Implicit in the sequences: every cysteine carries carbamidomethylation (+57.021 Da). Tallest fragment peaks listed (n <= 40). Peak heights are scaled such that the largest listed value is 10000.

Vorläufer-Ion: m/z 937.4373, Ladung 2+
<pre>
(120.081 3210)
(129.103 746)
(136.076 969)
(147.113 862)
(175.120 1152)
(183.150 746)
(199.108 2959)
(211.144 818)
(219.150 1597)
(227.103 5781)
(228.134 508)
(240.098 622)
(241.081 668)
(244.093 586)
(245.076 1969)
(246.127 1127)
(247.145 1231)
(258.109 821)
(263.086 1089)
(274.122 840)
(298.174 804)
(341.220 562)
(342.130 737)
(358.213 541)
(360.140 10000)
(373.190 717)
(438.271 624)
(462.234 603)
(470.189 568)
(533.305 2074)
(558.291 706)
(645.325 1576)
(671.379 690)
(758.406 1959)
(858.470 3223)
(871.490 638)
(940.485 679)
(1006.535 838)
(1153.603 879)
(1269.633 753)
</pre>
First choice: SPLFAELLQEEEQPED
P(correct): 0.90
Alternatives: nothing close
Molecular formula: C82H124N18O32 | Monoisotopic mass: 1872.8629 Da | Error: -1.5 ppm | Matched intensity: 43% | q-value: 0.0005 | Measured neutral mass: 1872.860 Da | Peptide ends: one end was not made by the enzyme | Residues the ladder does not order: S1-L3, F4-E6, Q9-Q13, E15-D16
Interpreted peaks:
immonium F 120.081
y2-H2O 245.076
y2 263.086
b3 298.174
y3-H2O 342.130
internal-PLF 358.213
y3 360.140
y4-H2O 470.189
internal-PLFAE 558.291
b6 645.325
internal-PLFAEL 671.379
b7 758.406
b8 871.490

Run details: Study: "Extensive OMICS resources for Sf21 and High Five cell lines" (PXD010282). Species in the dataset: Spodoptera frugiperda and Trichoplusia ni. Sample details: strain: Sf21; material: cells; extract: tryptic peptides, high pH reversed-phase prefractionated; method: MaxQuant Andromeda peak list, HCD FTMS. enzyme=trypsin. The software merged each recognised isotope cluster into one peak at charge 1.